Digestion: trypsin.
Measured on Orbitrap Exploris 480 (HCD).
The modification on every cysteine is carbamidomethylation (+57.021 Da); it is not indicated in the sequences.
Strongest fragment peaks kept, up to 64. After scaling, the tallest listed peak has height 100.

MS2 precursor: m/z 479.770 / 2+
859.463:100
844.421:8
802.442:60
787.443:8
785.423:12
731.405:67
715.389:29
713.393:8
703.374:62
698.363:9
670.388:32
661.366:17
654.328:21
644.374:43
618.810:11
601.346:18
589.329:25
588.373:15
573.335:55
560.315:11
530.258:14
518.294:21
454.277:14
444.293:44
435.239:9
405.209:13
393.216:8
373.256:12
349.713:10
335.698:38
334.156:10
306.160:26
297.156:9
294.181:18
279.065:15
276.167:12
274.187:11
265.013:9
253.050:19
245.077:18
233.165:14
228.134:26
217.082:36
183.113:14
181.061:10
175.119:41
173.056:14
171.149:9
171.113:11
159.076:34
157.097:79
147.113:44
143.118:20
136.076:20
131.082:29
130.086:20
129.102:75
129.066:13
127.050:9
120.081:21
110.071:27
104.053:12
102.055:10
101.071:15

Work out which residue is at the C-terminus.
That is arginine (R).

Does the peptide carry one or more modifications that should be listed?
No, none to report.

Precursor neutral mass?
The m/z less the proton mass (1.00728), all multiplied by 2, is 957.525 Da.

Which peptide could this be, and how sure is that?
* VGASAEAVVR (almost certain)

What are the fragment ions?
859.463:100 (y(9))
844.421:8 (unassigned)
802.442:60 (y(8))
787.443:8 (unassigned)
785.423:12 (y(8)-NH3)
731.405:67 (y(7))
715.389:29 (unassigned)
713.393:8 (y(7)-H2O)
703.374:62 (unassigned)
698.363:9 (unassigned)
670.388:32 (unassigned)
661.366:17 (unassigned)
654.328:21 (unassigned)
644.374:43 (y(6))
618.810:11 (unassigned)
601.346:18 (unassigned)
589.329:25 (unassigned)
588.373:15 (unassigned)
573.335:55 (y(5))
560.315:11 (unassigned)
530.258:14 (unassigned)
518.294:21 (unassigned)
454.277:14 (unassigned)
444.293:44 (y(4))
435.239:9 (unassigned)
405.209:13 (unassigned)
393.216:8 (y(8)-NH3++)
373.256:12 (y(3))
349.713:10 (unassigned)
335.698:38 (unassigned)
334.156:10 (unassigned)
306.160:26 (unassigned)
297.156:9 (b(4)-H2O)
294.181:18 (unassigned)
279.065:15 (unassigned)
276.167:12 (unassigned)
274.187:11 (y(2))
265.013:9 (unassigned)
253.050:19 (unassigned)
245.077:18 (unassigned)
233.165:14 (unassigned)
228.134:26 (b(3))
217.082:36 (unassigned)
183.113:14 (unassigned)
181.061:10 (unassigned)
175.119:41 (y(1))
173.056:14 (unassigned)
171.149:9 (unassigned)
171.113:11 (int(AV))
159.076:34 (int(AS))
157.097:79 (b(2))
147.113:44 (unassigned)
143.118:20 (int(AV-CO))
136.076:20 (unassigned)
131.082:29 (int(AS-CO))
130.086:20 (unassigned)
129.102:75 (a(2))
129.066:13 (int(GA))
127.050:9 (unassigned)
120.081:21 (unassigned)
110.071:27 (unassigned)
104.053:12 (unassigned)
102.055:10 (Imm-E)
101.071:15 (int(GA-CO))

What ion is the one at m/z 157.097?
At m/z 157.097 the ion is b(2), which denotes the first 2 residues (VG), charge 1+.